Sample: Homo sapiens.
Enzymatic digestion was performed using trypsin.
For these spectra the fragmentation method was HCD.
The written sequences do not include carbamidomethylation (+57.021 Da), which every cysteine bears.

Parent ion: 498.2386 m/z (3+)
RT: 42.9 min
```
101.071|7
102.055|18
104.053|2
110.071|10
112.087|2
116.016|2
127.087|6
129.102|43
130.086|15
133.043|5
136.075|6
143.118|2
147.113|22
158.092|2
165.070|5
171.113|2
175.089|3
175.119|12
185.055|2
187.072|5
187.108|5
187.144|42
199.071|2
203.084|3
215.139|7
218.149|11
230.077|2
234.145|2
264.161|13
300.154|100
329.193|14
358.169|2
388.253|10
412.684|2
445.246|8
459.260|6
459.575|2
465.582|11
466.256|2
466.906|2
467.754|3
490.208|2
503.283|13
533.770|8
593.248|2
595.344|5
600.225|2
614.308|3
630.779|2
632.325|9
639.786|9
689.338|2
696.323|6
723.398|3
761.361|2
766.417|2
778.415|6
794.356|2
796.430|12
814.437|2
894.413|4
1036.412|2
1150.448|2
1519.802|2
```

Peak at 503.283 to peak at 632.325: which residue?
Here the gap is 129.042, a match for glutamate (E) with its residue mass of 129.043.

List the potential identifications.
TLKNDCEEN[Deamidated]GLAK
ID confidence: almost certain

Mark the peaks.
- 147.113: y1
- 218.149: y2
- 388.253: y4
- 503.283: y5
- 632.325: y6
- 761.361: y7
- 1036.412: y9
- 1150.448: y10
- 639.786: y11(2+)
- 696.323: y12(2+)
- 215.139: b2
- 129.102: y1-18
- 130.086: y1-17
- 614.308: y6-18
- 630.779: y11-18(2+)
- 187.144: a2
- 358.169: int. KND
- 102.055: imm E
- 133.043: imm C(cam)

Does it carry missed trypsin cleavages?
1 missed, following K3.

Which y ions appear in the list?
y1, y2, y4, y5, y6, y7, y9, y10, y11 and y12.